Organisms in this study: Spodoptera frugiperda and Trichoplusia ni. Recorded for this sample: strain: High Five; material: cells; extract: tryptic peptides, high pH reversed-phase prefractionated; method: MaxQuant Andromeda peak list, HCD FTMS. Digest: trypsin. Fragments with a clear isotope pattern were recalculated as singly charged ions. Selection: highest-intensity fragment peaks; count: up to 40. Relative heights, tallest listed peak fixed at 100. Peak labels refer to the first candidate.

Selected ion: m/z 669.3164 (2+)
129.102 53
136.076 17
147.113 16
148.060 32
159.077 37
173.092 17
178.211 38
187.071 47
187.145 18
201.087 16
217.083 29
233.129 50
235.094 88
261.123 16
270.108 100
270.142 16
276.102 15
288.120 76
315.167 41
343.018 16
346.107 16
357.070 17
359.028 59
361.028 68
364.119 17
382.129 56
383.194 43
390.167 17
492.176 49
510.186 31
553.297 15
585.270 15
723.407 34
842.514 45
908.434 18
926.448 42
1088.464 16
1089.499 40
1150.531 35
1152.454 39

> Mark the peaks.
y1 +E 148.06
y2 +S 235.09
y3 +M[Oxidation] 382.13
y4 +Q 510.19
b2 +DA 187.07
b3 +T 288.12
y2-H2O 217.08
y3-H2O 364.12
y4-H2O 492.18
b3-H2O 270.11
b4-H2O 383.19
a2 159.08
int. AT 173.09
int. QM[Oxidation] 276.10
int. INS 315.17

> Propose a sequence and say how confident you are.
DATINSLLQM[Oxidation]SE
Conf.: very high
Other candidates: n/a

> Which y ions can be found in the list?
y1, y2, y3 and y4.

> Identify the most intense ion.
That peak, m/z 270.108, is b3-H2O: the first 3 residues (DAT), charge 1+ after loss of water.

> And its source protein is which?
SFRICE_005856 (LOC118271370, A0A2H1VIZ3, Spodoptera frugiperda), residues 263 to 274; the same sequence is also encoded elsewhere (other genes: 1).

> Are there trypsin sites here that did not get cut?
There are none.